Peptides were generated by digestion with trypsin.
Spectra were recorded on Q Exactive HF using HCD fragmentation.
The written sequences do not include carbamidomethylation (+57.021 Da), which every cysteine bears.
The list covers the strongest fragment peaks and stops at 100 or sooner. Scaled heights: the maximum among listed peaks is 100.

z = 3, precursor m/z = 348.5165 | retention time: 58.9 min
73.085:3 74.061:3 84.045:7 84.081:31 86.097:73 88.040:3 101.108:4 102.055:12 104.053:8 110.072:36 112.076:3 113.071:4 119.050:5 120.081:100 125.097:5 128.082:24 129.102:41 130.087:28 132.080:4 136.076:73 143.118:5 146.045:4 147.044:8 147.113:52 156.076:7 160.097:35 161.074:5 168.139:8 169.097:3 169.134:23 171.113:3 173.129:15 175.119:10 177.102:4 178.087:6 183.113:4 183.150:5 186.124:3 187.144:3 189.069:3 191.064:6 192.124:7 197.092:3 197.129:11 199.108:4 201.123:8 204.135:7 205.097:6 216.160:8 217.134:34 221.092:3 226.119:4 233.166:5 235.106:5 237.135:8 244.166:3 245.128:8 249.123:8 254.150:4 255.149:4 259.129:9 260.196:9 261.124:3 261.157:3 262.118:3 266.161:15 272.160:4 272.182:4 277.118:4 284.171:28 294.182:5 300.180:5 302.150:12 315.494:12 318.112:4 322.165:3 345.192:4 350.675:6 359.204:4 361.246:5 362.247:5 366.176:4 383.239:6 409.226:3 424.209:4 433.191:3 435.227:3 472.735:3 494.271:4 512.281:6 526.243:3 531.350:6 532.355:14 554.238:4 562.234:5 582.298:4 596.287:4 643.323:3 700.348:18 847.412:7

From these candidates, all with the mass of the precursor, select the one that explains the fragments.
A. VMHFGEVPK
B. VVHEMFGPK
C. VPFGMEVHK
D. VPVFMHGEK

C = VPFGMEVHK. Matched b and y fragment ions: 4 for A, 5 for B, 14 for C and 6 for D.

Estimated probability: 99%
Identified fragments: 120.08 imm(F), 147.11 y1, 129.10 y1-H2O, 110.07 imm(H), 84.08 imm(K-NH3), 284.17 y2, 130.09 y1-NH3, 169.13 a2, 700.35 y6, 266.16 y2-H2O, 102.06 imm(E), 315.49 y8(3+), 302.15 internal-PFG, 197.13 b2, 104.05 imm(M), 192.12 y3(2+), 84.05 imm(E-H2O), 847.41 y7, 383.24 y3, 512.28 y4, 350.68 y6(2+), 562.23 internal-PFGME, 366.18 internal-EVH, 494.27 y4-H2O, 318.11 internal-GME, 424.21 y7(2+), 101.11 imm(K), 74.06 y1(2+), 643.32 y5, 472.74 y8(2+), 433.19 internal-PFGM, 322.17 y5(2+)